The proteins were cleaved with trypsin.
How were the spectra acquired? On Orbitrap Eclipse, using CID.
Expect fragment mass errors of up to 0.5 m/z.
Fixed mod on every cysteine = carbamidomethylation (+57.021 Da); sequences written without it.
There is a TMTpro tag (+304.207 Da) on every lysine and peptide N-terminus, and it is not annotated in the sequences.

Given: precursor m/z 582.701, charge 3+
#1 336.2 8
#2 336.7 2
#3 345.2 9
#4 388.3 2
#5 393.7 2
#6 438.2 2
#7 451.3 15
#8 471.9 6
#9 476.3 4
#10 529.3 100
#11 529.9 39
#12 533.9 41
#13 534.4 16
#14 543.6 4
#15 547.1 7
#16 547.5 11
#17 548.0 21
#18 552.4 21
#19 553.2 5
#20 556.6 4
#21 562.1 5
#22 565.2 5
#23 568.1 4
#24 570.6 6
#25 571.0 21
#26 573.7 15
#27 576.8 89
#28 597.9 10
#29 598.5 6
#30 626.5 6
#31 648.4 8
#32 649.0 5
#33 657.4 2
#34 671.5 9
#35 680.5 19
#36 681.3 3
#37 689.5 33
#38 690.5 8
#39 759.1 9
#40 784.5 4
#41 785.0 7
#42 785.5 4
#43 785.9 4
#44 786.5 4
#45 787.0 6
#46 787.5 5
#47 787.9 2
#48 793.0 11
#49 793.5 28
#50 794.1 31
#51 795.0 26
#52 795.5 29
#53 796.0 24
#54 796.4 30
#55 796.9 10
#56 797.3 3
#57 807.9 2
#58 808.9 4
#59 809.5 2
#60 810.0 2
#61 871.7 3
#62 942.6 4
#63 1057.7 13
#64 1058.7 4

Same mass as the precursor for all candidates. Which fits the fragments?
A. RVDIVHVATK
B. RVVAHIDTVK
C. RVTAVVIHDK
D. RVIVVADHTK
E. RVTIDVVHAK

Best fit: D

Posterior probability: 99%
Fragment ions:
- y1, 451.3
- y2, 552.4
- y3, 689.5
- y3^2, 345.2
- y5^2, 438.2
- b5, 871.7
- b6, 942.6
- b6^2, 471.9
- b7, 1057.7
- b7^2, 529.3
- b8^2, 597.9
- b9^2, 648.4
- y2-H2O, 534.4
- y3-H2O, 671.5
- y4-H2O, 786.5
- y4-NH3, 787.5
- parent-H2O^3, 576.8
- y2 M+1, 553.2
- y3 M+1, 690.5
- b7 M+1, 1058.7